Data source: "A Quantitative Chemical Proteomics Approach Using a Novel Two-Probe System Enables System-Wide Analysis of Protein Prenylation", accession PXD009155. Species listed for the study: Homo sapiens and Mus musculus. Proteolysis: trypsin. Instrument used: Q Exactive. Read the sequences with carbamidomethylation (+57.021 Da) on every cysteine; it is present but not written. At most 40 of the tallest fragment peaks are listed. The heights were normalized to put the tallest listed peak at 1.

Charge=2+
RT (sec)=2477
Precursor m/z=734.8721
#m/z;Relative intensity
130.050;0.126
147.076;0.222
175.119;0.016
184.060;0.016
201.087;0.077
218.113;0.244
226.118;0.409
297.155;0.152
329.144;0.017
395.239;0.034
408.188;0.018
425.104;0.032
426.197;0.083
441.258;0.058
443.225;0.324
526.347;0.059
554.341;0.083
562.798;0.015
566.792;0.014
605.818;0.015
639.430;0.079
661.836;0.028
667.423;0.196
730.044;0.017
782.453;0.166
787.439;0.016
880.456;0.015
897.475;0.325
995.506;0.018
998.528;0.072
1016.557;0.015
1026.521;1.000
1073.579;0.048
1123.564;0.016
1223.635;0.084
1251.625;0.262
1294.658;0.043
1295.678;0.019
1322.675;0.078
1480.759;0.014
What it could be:
1. RGVQIIDDEPQAQ - 0.99
Formula: C61H101N19O23; Intensity explained: 92%; Cleavages seen: 9 of 12; Measured neutral mass: 1467.730 Da; Residues the ladder does not order: R1-Q4
Fragment ions:
130.050: y1-NH3
147.076: y1
201.087: y2-NH3
218.113: y2
226.118: internal-PQ
297.155: internal-PQA
329.144: y3-NH3
426.197: y4-NH3
441.258: b4
443.225: y4
526.347: a5
554.341: b5
639.430: a6
661.836: b12++
667.423: b6
782.453: b7
880.456: b8-NH3
897.475: b8
998.528: a9
1026.521: b9
1123.564: b10
1223.635: a11
1251.625: b11
1322.675: b12